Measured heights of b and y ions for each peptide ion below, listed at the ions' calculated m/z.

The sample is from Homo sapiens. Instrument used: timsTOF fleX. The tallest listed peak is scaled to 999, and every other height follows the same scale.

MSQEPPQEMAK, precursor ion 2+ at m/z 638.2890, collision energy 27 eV
347.138 375 b3
349.190 224 y3
476.181 276 b4
478.233 390 y4
573.234 494 b5
606.292 260 y5
703.344 270 y6
800.397 999 y7
929.440 354 y8
1129.465 224 b10
1144.530 68 y10

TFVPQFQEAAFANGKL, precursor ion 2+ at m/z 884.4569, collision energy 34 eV
348.192 758 b3
502.298 999 y5
649.367 562 y6
720.404 586 y7
848.430 609 b7
920.484 390 y9
977.473 586 b8
1048.542 436 y10
1119.547 241 b10
1195.611 689 y11
1420.722 103 y13

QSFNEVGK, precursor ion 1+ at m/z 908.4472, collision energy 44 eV
303.203 788 y3
546.288 522 y5
606.252 999 b5
705.320 666 b6
762.342 710 b7

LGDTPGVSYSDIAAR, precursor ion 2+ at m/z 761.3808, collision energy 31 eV
317.193 380 y3
387.187 472 b4
632.336 240 y6
640.330 465 b7
727.362 403 b8
795.400 441 y7
882.432 999 y8
981.500 534 y9
1038.521 503 y10
1135.574 565 y11
1408.670 155 y14

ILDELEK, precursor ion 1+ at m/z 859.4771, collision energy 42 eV
342.202 999 b3
471.245 615 b4
518.282 720 y4
584.329 240 b5
633.309 480 y5
746.393 394 y6

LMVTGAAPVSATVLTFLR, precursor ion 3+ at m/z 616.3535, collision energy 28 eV
245.132 841 b2
435.271 946 y3
536.319 841 y4
573.307 505 b6
602.358 799 y11^2
644.344 421 b7
649.403 999 y5
701.906 820 y14^2
741.396 536 b8
748.472 820 y6
801.964 368 y16^2
840.465 284 b9
849.519 736 y7
927.497 126 b10
998.534 368 b11
1007.588 641 y9
1203.710 526 y11

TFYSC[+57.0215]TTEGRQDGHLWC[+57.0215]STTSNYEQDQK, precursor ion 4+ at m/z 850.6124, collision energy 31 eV
249.123 481 b2
412.187 999 b3
499.219 265 b4
506.223 867 y8^2
518.257 770 y4
556.746 759 y9^2
647.299 987 y5
730.802 879 y12^2
810.363 710 y6
820.842 445 b14^2
924.406 770 y7
1011.438 819 y8
1093.955 698 b18^2
1112.485 301 y9
1195.002 433 b20^2
1295.540 939 b22^2